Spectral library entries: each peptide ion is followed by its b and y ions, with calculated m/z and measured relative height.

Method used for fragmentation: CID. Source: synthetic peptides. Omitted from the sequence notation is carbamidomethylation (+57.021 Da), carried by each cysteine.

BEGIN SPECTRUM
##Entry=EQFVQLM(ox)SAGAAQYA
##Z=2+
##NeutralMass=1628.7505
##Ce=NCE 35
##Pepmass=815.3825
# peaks
253.118 / 145 y2
258.108 / 49 b2
381.177 / 171 y3
405.177 / 152 b3
452.214 / 211 y4
504.245 / 223 b4
523.251 / 124 y5
580.273 / 526 y6
632.304 / 352 b5
651.310 / 292 y7
738.342 / 999 y8
745.388 / 469 b6
885.377 / 468 y9
892.423 / 833 b7
979.455 / 251 b8
998.461 / 707 y10
1050.492 / 747 b9
1107.514 / 211 b10
1126.520 / 567 y11
1178.551 / 551 b11
1225.588 / 199 y12
1249.588 / 396 b12
1372.657 / 20 y13
1377.647 / 421 b13
1500.715 / 35 y14
1540.710 / 3 b14
END SPECTRUM

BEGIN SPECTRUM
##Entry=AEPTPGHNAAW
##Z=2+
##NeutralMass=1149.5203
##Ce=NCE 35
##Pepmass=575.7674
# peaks
201.087 / 16 b2
205.097 / 29 y1
276.134 / 12 y2
298.140 / 1 b3
328.151 / 1 y6²⁺
345.664 / 1 b7²⁺
347.171 / 3 y3
376.677 / 4 y7²⁺
399.187 / 21 b4
438.204 / 1 b9²⁺
461.214 / 4 y4
473.723 / 25 b10²⁺
475.728 / 999 y9²⁺
496.240 / 1 b5
540.249 / 5 y10²⁺
553.262 / 6 b6
598.273 / 1 y5
655.295 / 2 y6
690.321 / 3 b7
752.347 / 97 y7
804.363 / 1 b8
853.395 / 6 y8
875.401 / 14 b9
946.438 / 78 b10
950.448 / 75 y9
END SPECTRUM

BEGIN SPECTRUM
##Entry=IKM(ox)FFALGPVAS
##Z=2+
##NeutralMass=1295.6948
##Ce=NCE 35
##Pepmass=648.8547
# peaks
242.186 / 34 b2
276.155 / 4 y3
373.208 / 97 y4
389.222 / 32 b3
430.230 / 506 y5
434.243 / 5 b7²⁺
511.281 / 25 b9²⁺
536.290 / 82 b4
543.314 / 210 y6
560.815 / 273 b10²⁺
592.313 / 22 y11²⁺
596.333 / 512 b11²⁺
614.351 / 334 y7
683.359 / 338 b5
754.396 / 387 b6
761.419 / 91 y8
867.480 / 999 b7
908.488 / 46 y9
924.501 / 190 b8
1021.554 / 11 b9
1055.523 / 120 y10
1120.622 / 141 b10
1183.618 / 7 y11
1191.659 / 8 b11
END SPECTRUM

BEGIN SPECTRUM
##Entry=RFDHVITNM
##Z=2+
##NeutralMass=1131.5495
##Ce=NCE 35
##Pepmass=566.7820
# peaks
264.101 / 167 y2
278.635 / 31 b4²⁺
304.177 / 19 b2
328.169 / 162 b5²⁺
365.149 / 281 y3
384.711 / 399 b6²⁺
415.197 / 19 y7²⁺
419.204 / 142 b3
435.235 / 229 b7²⁺
478.233 / 313 y4
556.263 / 174 b4
577.301 / 24 y5
655.331 / 566 b5
714.360 / 46 y6
768.415 / 999 b6
829.387 / 21 y7
869.463 / 229 b7
976.456 / 3 y8
983.506 / 35 b8
END SPECTRUM

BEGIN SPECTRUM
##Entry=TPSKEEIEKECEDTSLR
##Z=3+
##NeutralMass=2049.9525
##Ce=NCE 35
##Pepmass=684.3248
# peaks
199.108 / 15 b2
272.142 / 443 b5²⁺
286.140 / 38 b3
288.203 / 27 y2
296.158 / 12 y5²⁺
375.235 / 52 y3
393.206 / 14 b7²⁺
414.235 / 48 b4
440.695 / 33 y7²⁺
476.283 / 230 y4
505.216 / 22 y8²⁺
521.774 / 45 b9²⁺
543.277 / 52 b5
569.264 / 238 y9²⁺
586.296 / 108 b10²⁺
591.310 / 171 y5
633.785 / 107 y10²⁺
666.311 / 999 b11²⁺
672.320 / 227 b6
690.327 / 35 y11²⁺
720.352 / 109 y6
730.832 / 55 b12²⁺
754.849 / 93 y12²⁺
785.404 / 90 b7
788.346 / 142 b13²⁺
819.370 / 327 y13²⁺
838.870 / 29 b14²⁺
880.383 / 206 y7
882.386 / 46 b15²⁺
883.417 / 212 y14²⁺
914.447 / 119 b8
926.933 / 148 y15²⁺
975.460 / 37 y16²⁺
1009.425 / 198 y8
1042.542 / 43 b9
1137.521 / 44 y9
1171.584 / 18 b10
1266.563 / 10 y10
1331.615 / 2 b11
1379.647 / 11 y11
1508.690 / 5 y12
1637.732 / 1 y13
END SPECTRUM

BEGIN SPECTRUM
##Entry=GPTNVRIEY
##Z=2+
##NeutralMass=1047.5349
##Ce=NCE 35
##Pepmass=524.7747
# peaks
155.081 / 33 b2
182.081 / 524 y1
256.129 / 105 b3
311.124 / 129 y2
313.174 / 20 b6²⁺
340.192 / 55 y5²⁺
370.172 / 168 b4
397.214 / 23 y6²⁺
424.208 / 173 y3
434.238 / 999 b8²⁺
447.738 / 95 y7²⁺
469.241 / 184 b5
496.264 / 193 y8²⁺
580.309 / 626 y4
625.342 / 190 b6
679.377 / 256 y5
738.426 / 536 b7
793.420 / 305 y6
867.468 / 638 b8
894.468 / 204 y7
END SPECTRUM

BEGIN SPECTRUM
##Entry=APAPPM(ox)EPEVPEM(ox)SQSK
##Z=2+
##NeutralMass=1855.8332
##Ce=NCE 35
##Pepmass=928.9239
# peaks
337.187 / 3 b4
362.203 / 3 y3
434.240 / 1 b5
449.235 / 16 y4
461.221 / 2 y8²⁺
574.269 / 3 y10²⁺
581.275 / 9 b6
596.271 / 23 y5
710.318 / 67 b7
712.308 / 4 y12²⁺
725.313 / 5 y6
760.834 / 30 y13²⁺
807.371 / 1 b8
809.360 / 999 y14²⁺
822.366 / 241 y7
844.879 / 111 y15²⁺
893.405 / 24 y16²⁺
921.435 / 14 y8
936.413 / 6 b9
1035.482 / 193 b10
1050.477 / 5 y9
1132.534 / 2 b11
1147.530 / 188 y10
1261.577 / 29 b12
1276.573 / 29 y11
1408.612 / 15 b13
1423.608 / 5 y12
1495.644 / 4 b14
1520.661 / 50 y13
1617.714 / 16 y14
1623.703 / 11 b15
1688.751 / 13 y15
1710.735 / 5 b16
END SPECTRUM

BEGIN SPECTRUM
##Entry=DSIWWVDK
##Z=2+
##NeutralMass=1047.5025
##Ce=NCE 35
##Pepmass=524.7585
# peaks
147.113 / 1 y1
203.066 / 67 b2
262.140 / 96 y2
274.147 / 1 y4²⁺
316.150 / 95 b3
361.208 / 74 y3
367.187 / 18 y5²⁺
423.729 / 174 y6²⁺
467.245 / 13 y7²⁺
502.230 / 113 b4
547.287 / 254 y4
688.309 / 44 b5
733.367 / 999 y5
787.377 / 93 b6
846.451 / 228 y6
902.404 / 41 b7
933.483 / 2 y7
END SPECTRUM

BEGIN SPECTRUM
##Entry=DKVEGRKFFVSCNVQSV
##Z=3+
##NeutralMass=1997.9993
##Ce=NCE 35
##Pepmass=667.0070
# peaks
205.118 / 46 y2
244.129 / 6 b2
265.134 / 2 b5²⁺
333.177 / 19 y3
343.185 / 7 b6²⁺
343.198 / 7 b3
407.233 / 2 b7²⁺
432.245 / 2 y4
472.240 / 15 b4
529.262 / 2 b5
546.288 / 10 y5
554.301 / 26 b9²⁺
603.835 / 48 b10²⁺
647.351 / 21 b11²⁺
657.829 / 98 y11²⁺
685.363 / 1 b6
706.319 / 4 y6
727.366 / 17 b12²⁺
735.880 / 3 y12²⁺
764.390 / 25 y13²⁺
784.388 / 70 b13²⁺
793.351 / 10 y7
828.912 / 23 y14²⁺
833.922 / 450 b14²⁺
878.446 / 79 y15²⁺
892.419 / 18 y8
897.951 / 999 b15²⁺
941.467 / 169 b16²⁺
942.493 / 42 y16²⁺
960.526 / 4 b8
1039.488 / 2 y9
1107.595 / 2 b9
1206.663 / 6 b10
1453.726 / 1 b12
END SPECTRUM

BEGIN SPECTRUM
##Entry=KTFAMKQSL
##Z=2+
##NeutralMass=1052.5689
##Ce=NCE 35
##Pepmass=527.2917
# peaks
219.134 / 181 y2
230.150 / 114 b2
290.152 / 9 b5²⁺
339.186 / 11 y6²⁺
347.193 / 75 y3
354.199 / 9 b6²⁺
377.218 / 61 b3
412.720 / 136 y7²⁺
418.228 / 127 b7²⁺
448.255 / 287 b4
461.744 / 999 b8²⁺
463.244 / 50 y8²⁺
475.287 / 374 y4
579.296 / 405 b5
606.328 / 325 y5
677.365 / 246 y6
707.391 / 478 b6
824.433 / 696 y7
835.449 / 192 b7
922.482 / 70 b8
925.481 / 857 y8
END SPECTRUM

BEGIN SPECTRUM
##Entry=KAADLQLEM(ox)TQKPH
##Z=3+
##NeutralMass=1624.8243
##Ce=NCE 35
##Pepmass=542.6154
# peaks
156.077 / 21 y1
191.116 / 2 y3²⁺
200.139 / 8 b2
250.147 / 2 b5²⁺
253.130 / 112 y2
255.145 / 5 y4²⁺
271.176 / 11 b3
305.669 / 26 y5²⁺
314.177 / 24 b6²⁺
370.719 / 91 b7²⁺
379.187 / 139 y6²⁺
381.224 / 83 y3
386.203 / 76 b4
435.240 / 98 b8²⁺
443.708 / 66 y7²⁺
499.287 / 94 b5
500.250 / 174 y8²⁺
509.283 / 173 y4
559.282 / 16 b10²⁺
564.279 / 37 y9²⁺
610.331 / 288 y5
620.821 / 182 y10²⁺
623.311 / 20 b11²⁺
627.346 / 185 b6
678.335 / 91 y11²⁺
687.358 / 18 b12²⁺
713.853 / 386 y12²⁺
735.885 / 139 b13²⁺
740.430 / 260 b7
749.372 / 999 y13²⁺
757.366 / 169 y6
869.473 / 122 b8
886.409 / 60 y7
999.493 / 46 y8
1016.508 / 20 b9
1117.556 / 19 b10
1127.551 / 3 y9
1245.614 / 31 b11
1355.662 / 1 y11
1373.709 / 1 b12
END SPECTRUM